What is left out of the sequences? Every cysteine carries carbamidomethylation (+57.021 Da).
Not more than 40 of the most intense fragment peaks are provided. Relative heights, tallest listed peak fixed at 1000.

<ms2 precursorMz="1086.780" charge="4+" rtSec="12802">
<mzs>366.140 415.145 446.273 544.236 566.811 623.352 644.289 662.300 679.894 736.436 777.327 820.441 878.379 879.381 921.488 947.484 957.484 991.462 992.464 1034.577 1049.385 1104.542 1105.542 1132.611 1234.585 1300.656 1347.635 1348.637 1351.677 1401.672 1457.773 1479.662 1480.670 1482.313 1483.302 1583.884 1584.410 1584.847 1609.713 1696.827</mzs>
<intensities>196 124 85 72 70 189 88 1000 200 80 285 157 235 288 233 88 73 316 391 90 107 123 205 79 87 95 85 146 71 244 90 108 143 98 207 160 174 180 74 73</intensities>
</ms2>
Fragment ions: 662.300 is y6+ | 992.464 is y9+ isotope | 991.462 is y9+ | 777.327 is y7+ | 878.379 is y8+ | 415.145 is DPSD internal | 1104.542 is y10+ | 644.289 is y6-H2O+ | 1347.635 is y12+
Ranking:
1. [+43.0058]-IIDPEESHRLPVEVAYKRGLFDEEMNEILTDPSDDTK [low, 60%]
Neutral mass: 4343.091 Da

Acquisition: Sample from Homo sapiens. Sample details: material: colon mucosa biopsy (sigmoid); clinical group: ulcerative colitis (non-inflamed tissue); method: nanoLC C18, Q Exactive Plus, positive DDA, label-free. Method used for fragmentation: HCD.